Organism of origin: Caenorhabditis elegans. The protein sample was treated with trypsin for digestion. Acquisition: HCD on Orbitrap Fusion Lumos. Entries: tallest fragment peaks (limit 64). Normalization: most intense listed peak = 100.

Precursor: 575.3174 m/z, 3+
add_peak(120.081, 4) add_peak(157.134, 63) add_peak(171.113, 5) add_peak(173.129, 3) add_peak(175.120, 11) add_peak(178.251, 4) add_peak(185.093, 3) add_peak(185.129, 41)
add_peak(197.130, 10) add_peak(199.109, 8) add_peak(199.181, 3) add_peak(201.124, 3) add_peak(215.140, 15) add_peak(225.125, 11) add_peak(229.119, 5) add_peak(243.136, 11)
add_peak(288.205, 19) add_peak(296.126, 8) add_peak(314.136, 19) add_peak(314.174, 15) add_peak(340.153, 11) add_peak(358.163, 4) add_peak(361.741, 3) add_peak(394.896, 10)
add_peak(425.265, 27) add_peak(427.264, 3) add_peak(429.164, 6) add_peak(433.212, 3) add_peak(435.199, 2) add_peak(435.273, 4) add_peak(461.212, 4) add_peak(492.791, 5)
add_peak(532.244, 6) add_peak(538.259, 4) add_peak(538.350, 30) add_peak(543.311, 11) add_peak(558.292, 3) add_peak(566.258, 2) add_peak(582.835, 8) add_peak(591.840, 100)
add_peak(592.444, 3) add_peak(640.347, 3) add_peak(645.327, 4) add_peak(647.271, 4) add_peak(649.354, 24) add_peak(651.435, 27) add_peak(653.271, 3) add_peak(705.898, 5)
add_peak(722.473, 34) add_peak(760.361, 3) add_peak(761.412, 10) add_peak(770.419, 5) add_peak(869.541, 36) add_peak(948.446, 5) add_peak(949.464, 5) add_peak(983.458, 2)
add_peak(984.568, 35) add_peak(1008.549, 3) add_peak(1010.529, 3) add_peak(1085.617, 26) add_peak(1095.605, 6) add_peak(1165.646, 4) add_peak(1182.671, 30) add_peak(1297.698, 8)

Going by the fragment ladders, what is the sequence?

The neutral mass calculated from the precursor m/z 575.3174 and charge 3+ is 1722.930 Da.

y ions: C-terminus first, starting mass water plus a proton (19.018):
y1 175.120: +156.102 = R
y2 288.205: +113.085 = L/I
y3 425.265: +137.060 = H
y4 538.350: +113.085 = L/I
y5 651.435: +113.085 = L/I
y6 722.473: +71.038 = A
y7 869.541: +147.068 = F
y8 984.568: +115.027 = D
y9 1085.617: +101.049 = T
y10 1182.671: +97.054 = P
y11 1297.698: +115.027 = D
How far from the last y ion to MH+? 426.24 = a gap that this step does not resolve

b-ion ladder, read starting at the N-terminus, from a single proton (1.007):
b2 185.129: +184.122 = a gap, perhaps A + L/I
b3 314.174: +129.045 = E

Given the precursor mass, the b ion at 314.174 and the y ion at 1297.698 break bonds that are 113.07 apart: L/I

Partial sequence: {184.122}ELDPTDFALLHLR. Mass does not tell L from I, so L stands for either.

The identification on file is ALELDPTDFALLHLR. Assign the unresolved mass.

184.122: AL, 184.121 by calculation
Whole peptide: calculated 1722.930 Da, measured 1722.930.

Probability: 99%
What each peak is: immonium F (120.081); a2 (157.134); int PT-CO (171.113); y1 (175.120); b2 (185.129); int PT (199.109); int LD-CO (201.124); int LE-CO (215.140); int LE-H2O (225.125); int LD (229.119); int LE (243.136); y2 (288.205); int DPT-H2O (296.126); int DPT (314.136); b3 (314.174); int ELD-H2O (340.153); int ELD (358.163); y6²⁺ (361.741); y3 (425.265); int DPTD (429.164); y7²⁺ (435.273); y8²⁺ (492.791); int PTDFA (532.244); y4 (538.350); y9²⁺ (543.311); y10-H2O²⁺ (582.835); y10²⁺ (591.840); y11-H2O²⁺ (640.347); int PTDFAL (645.327); y11²⁺ (649.354); y5 (651.435); y12²⁺ (705.898); y6 (722.473); y13-H2O²⁺ (761.412); y13²⁺ (770.419); y7 (869.541); y8 (984.568); y9 (1085.617); y10-NH3 (1165.646); y10 (1182.671); y11 (1297.698)